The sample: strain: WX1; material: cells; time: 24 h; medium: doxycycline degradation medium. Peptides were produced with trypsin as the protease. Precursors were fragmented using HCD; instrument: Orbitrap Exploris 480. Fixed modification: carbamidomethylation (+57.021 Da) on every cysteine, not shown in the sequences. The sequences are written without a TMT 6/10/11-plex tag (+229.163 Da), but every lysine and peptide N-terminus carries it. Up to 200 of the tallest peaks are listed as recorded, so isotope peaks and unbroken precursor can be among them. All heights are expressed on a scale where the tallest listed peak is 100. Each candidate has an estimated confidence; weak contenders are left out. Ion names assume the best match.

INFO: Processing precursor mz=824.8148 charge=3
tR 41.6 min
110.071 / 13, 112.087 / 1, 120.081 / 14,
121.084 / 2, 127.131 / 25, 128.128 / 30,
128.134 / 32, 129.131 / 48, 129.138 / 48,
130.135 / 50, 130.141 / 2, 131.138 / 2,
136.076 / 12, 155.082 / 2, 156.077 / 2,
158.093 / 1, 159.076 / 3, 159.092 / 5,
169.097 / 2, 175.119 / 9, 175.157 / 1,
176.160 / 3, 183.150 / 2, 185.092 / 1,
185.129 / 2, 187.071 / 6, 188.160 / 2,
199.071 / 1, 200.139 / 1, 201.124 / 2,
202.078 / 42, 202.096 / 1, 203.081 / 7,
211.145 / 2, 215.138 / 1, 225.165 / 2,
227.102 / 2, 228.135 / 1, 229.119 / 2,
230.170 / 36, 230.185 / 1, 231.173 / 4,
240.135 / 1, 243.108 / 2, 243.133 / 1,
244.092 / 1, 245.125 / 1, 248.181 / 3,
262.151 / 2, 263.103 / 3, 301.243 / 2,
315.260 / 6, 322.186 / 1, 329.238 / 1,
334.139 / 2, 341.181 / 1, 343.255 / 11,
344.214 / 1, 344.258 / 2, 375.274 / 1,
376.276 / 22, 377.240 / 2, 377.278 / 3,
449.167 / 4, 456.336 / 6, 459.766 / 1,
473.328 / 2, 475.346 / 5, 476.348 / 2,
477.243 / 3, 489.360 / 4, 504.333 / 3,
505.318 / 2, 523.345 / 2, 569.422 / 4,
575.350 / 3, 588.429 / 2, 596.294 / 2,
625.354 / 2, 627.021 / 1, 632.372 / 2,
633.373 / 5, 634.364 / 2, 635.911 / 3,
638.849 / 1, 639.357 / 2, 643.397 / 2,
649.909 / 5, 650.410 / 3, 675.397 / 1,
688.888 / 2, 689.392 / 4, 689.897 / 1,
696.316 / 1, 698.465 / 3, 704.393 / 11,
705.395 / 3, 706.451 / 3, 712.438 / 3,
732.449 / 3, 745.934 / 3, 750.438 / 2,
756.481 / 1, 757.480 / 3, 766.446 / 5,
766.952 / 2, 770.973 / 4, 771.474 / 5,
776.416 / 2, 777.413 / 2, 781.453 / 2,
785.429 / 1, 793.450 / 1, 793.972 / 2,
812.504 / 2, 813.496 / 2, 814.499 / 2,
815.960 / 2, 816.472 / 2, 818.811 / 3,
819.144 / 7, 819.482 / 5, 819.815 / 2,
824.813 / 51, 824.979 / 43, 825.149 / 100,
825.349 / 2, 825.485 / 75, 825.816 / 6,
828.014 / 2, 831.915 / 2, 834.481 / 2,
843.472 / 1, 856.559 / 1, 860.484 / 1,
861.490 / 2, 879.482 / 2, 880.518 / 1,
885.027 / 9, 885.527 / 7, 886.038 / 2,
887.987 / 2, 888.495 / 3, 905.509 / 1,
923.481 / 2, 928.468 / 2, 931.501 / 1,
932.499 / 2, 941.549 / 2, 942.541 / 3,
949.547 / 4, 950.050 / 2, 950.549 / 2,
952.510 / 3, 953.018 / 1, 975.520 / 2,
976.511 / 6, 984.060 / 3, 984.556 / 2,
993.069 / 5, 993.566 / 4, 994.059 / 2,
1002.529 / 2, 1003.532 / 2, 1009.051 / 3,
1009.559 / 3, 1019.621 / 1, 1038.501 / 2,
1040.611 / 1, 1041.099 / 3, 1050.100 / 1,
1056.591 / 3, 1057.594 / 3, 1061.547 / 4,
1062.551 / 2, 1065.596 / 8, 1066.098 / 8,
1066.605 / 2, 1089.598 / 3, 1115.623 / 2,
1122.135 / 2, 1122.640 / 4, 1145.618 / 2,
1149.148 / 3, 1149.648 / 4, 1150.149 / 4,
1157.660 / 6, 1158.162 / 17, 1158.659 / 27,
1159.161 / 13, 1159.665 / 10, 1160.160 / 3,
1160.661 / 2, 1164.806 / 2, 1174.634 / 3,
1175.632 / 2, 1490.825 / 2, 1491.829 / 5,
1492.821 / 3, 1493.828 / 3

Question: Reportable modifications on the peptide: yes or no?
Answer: None to report.

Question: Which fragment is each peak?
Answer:
175.119: y1
262.151: y2
575.350: y5
704.393: y6
932.499: y8
1061.547: y9
1174.634: y10
766.446: y11 2+
887.987: y13 2+
952.510: y14 2+
1009.051: y15 2+
1065.596: y16 2+
343.255: b1
456.336: b2
569.422: b3
698.465: b4
812.504: b5
941.549: b6
649.909: b7 2+
706.451: b8 2+
770.973: b9 2+
885.027: b11 2+
949.547: b12 2+
993.069: b13 2+
158.093: y1-NH3
245.125: y2-NH3
879.482: y13-NH3 2+
1056.591: y16-H2O 2+
984.060: b13-H2O 2+
1040.611: b14-H2O 2+
1041.099: b14-NH3 2+
315.260: a1
818.811: p-H2O 3+
819.144: p-NH3 3+
824.813: p 3+
112.087: immonium R-NH3
230.170: tag ion
127.131: reporter ion
128.128: reporter ion
128.134: reporter ion
129.131: reporter ion
129.138: reporter ion
130.135: reporter ion
130.141: reporter ion
131.138: reporter ion
231.173: tag ion isotope
344.258: b1 isotope
650.410: b7 2+ isotope
705.395: y6 isotope
766.952: y11 2+ isotope
771.474: b9 2+ isotope
819.482: p-NH3 3+ isotope
819.815: p-NH3 3+ 2nd isotope
825.149: p 3+ isotope
825.485: p 3+ 2nd isotope
825.816: p 3+ 3rd isotope
885.527: b11 2+ isotope
888.495: y13 2+ isotope
950.050: b12 2+ isotope
950.549: b12 2+ 2nd isotope
953.018: y14 2+ isotope
984.556: b13-H2O 2+ isotope
993.566: b13 2+ isotope
1009.559: y15 2+ isotope
1062.551: y9 isotope
1066.098: y16 2+ isotope
1066.605: y16 2+ 2nd isotope
1175.632: y10 isotope

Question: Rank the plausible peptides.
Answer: IIIENEKIELDESLLSR, confident